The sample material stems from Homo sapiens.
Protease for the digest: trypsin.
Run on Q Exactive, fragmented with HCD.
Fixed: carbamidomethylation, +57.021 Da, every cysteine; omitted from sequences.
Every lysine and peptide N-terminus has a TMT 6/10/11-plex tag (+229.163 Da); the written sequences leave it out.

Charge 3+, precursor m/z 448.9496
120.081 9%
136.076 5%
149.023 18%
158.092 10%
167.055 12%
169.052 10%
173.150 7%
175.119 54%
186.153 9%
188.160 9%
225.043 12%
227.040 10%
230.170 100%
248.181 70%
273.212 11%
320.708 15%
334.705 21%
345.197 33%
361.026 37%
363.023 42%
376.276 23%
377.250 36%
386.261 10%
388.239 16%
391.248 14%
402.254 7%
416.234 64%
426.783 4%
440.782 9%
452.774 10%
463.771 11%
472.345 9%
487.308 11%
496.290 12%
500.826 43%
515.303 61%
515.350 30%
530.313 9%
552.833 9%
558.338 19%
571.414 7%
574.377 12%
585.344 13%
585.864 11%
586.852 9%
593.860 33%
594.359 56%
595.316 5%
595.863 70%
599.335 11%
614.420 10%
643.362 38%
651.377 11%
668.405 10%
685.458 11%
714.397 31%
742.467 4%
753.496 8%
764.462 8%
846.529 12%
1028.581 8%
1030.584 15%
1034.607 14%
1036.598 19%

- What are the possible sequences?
  DAVQAVKR
Probability: 99%

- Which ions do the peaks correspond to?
  m/z 230.170: whole tag
m/z 416.234: b2
m/z 515.303: b3
m/z 175.119: y1
m/z 500.826: y7^2
m/z 643.362: b4
m/z 345.197: b1
m/z 714.397: b5
m/z 515.350: y2-17
m/z 388.239: a2
m/z 487.308: a3
m/z 585.864: b7^2
m/z 685.458: y4-17
m/z 158.092: y1-17
m/z 614.420: y3-17

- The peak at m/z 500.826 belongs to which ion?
  The ion y7^2 accounts for m/z 500.826: the last 7 residues (AVQAVKR), charge 2+.

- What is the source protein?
  Protein odr-4 homolog (ODR4, Q5SWX8), residues 300 to 307.